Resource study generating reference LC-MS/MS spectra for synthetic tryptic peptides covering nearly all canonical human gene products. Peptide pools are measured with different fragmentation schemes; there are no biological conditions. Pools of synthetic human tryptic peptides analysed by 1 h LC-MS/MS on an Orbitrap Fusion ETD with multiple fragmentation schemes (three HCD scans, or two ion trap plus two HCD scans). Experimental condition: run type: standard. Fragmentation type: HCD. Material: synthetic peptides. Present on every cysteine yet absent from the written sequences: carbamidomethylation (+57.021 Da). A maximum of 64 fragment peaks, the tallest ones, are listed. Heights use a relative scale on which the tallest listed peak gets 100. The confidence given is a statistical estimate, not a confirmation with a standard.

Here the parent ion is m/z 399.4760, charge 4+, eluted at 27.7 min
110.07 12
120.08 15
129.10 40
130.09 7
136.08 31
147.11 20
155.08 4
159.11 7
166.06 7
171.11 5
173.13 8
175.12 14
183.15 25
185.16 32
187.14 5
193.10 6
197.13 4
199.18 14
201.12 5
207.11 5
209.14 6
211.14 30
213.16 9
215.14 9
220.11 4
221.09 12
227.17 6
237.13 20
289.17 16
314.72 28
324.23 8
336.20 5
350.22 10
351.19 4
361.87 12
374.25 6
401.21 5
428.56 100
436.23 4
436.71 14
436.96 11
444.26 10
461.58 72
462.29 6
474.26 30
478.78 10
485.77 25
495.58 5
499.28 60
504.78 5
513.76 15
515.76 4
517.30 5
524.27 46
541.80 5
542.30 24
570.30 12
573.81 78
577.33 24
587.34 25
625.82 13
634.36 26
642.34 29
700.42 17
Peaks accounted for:
428.56: y11^3+
573.81: y10^2+
461.58: y12^3+
499.28: y13^3+
524.27: y9^2+
185.16: a2
642.34: y11^2+
542.30: y4-NH3
237.13: int. VH
175.12: y1
110.07: imm(H)
444.26: y8^2+
350.22: int. LVH
215.14: int. TL
213.16: b2
209.14: int. VH-CO
336.20: int. VHV
187.14: int. TL-CO
197.13: int. TL-H2O
Proposed peptide: VLVHVCGGTLVRER (high, 99%)
Modifications: only the fixed ones
Calculated mass: 1593.8773 Da
Neutral mass: 1593.875 Da
Order not shown by the fragments: G7-E13